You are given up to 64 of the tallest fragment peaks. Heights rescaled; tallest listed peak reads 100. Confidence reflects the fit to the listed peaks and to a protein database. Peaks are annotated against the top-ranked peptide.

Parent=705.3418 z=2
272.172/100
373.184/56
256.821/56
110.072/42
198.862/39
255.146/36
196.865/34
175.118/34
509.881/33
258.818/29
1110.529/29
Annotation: 175.118 y1 +R; 272.172 y2 +P; 373.184 b3 +RTD; 255.146 y2-17; 110.072 immonium H
Peptide call: RTDHEVEAAEPR, strong, 90%
Formula: C57H92N20O22 | Calculated mass: 1408.6695 Da | Precursor mass error: -0.3 ppm | Residues the ladder does not order: R1-D3, H4-E10

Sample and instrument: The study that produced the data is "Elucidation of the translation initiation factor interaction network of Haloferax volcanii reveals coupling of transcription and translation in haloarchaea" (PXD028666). The sample material stems from Haloferax volcanii. Recorded for this sample: material: cytoplasmic extract, nickel affinity eluate; extract: His6-tag co-affinity isolation, tryptic digest. Proteins were proteolysed with trypsin. Recorded with HCD fragmentation (instrument: LTQ Orbitrap Velos).